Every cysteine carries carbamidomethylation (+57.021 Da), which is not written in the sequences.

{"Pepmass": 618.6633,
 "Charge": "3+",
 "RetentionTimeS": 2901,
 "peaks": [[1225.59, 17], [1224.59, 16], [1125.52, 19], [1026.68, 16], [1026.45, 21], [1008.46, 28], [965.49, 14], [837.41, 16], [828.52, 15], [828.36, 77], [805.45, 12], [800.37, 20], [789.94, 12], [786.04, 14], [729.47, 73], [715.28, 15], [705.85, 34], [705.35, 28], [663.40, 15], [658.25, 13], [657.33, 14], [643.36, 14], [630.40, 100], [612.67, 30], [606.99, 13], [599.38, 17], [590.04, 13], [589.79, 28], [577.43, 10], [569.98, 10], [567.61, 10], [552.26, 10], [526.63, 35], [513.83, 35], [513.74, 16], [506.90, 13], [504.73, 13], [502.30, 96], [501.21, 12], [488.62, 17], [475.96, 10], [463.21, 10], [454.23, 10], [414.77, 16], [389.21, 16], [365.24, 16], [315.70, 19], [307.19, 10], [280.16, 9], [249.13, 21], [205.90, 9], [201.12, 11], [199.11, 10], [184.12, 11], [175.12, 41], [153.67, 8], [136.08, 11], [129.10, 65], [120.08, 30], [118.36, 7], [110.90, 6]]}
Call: FEDHEGLPTVVKLVDR (prob. 99%)
Calculated mass: 1852.9683 Da
Intensity explained: 62%
Bond coverage: 12 of 15
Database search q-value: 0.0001
Species: Homo sapiens
Fragment annotation: 630.40 = y5, 502.30 = y4, 828.36 = b7, 729.47 = y6, 175.12 = y1, 513.83 = y9++, 526.63 = y14+++, 612.67 = parent-H2O+++, 120.08 = imm F, 1008.46 = b9-H2O, 249.13 = a2, 1026.45 = b9, 1125.52 = b10, 315.70 = y5++, 414.77 = y7++, 389.21 = y3, 1224.59 = b11, 513.74 = b9++, 365.24 = y6++, 663.40 = y12++, 828.52 = y7, 715.28 = b6, 504.73 = b9-H2O++, 658.25 = b5, 201.12 = internal TV, 463.21 = b8++, 199.11 = internal PT, 307.19 = y5-NH3++

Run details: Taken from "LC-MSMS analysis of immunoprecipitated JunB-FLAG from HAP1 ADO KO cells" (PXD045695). The biological source of the sample is Homo sapiens. The sample: strain: HAP1; material: cells; genotype: ADO knockout, transfected with JUNB-FLAG plasmid; health: chronic myelogenous leukemia derived cell line; treatment: non-targeting control siRNA; dose: 25 nM siRNA; medium: IMDM; extract: JUNB-FLAG immunoprecipitation (Flag-Trap), Arg-C digest. MS2 spectra: HCD, acquired on Orbitrap Eclipse.